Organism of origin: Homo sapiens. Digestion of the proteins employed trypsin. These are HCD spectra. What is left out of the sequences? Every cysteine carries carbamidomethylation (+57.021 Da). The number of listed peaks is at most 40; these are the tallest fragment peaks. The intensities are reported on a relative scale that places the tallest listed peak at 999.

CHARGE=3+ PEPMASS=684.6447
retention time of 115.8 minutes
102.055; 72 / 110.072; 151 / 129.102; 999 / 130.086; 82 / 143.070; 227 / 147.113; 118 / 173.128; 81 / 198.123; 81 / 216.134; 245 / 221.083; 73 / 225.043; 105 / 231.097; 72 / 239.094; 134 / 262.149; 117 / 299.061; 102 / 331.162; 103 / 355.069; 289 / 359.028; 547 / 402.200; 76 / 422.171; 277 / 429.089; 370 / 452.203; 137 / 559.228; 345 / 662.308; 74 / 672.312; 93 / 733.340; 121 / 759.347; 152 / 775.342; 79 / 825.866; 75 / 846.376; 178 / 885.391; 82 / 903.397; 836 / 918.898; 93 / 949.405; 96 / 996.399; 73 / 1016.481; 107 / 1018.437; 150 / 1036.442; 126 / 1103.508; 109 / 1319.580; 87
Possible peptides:
#1 SKDATTETDSLGSSLHCDK, 99%
PTMs: only the fixed ones
Backbone bonds with an ion: 14 of 18
Organism: Homo sapiens
Measured neutral mass: 2050.912 Da
Peak assignments: y1 = 147.113, y3 = 422.171, y4 = 559.228, y5 = 672.312, y6 = 759.347, y7 = 846.376, y8 = 903.397, y8^2 = 452.203, y9 = 1016.481, y10 = 1103.508, y12 = 1319.580, y14^2 = 775.342, y15^2 = 825.866, y17^2 = 918.898, b2 = 216.134, b3 = 331.162, b4 = 402.200, b7 = 733.340, b9 = 949.405, b10 = 1036.442, y1-H2O = 129.102, y1-NH3 = 130.086, y8-H2O = 885.391, b2-H2O = 198.123, b10-H2O = 1018.437, int TE = 231.097, Imm-E = 102.055, Imm-H = 110.072